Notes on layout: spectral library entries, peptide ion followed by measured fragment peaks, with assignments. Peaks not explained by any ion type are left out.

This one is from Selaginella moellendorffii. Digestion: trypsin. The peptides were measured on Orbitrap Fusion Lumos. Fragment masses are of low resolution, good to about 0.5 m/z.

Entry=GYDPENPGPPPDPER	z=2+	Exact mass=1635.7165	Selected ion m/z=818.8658
[401.36, 14.1] "y3"
[651.60, 100.0] "y12^2"
[659.41, 20.2] "b6-NH3"
[676.44, 34.0] "b6"
[807.52, 66.0] "y7"
[864.58, 21.4] "y8"
[961.67, 97.6] "y9"
[962.68, 32.2] "y9 iso1"
[1075.73, 24.7] "y10"
[1236.74, 45.5] "b12"
$$$$
Certainty: confident

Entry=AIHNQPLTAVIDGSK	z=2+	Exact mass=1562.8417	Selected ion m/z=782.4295
[564.49, 18.0] "b5"
[690.73, 100.0] "y13^2"
[747.28, 20.8] "y14^2"
[773.17, 60.8] "precursor-H2O^2"
[1000.81, 87.2] "y10"
[1001.75, 33.2] "y10 iso1"
[1128.94, 19.9] "y11"
[1243.01, 29.0] "y12"
[1244.01, 10.7] "y12 iso1"
$$$$
Certainty: confident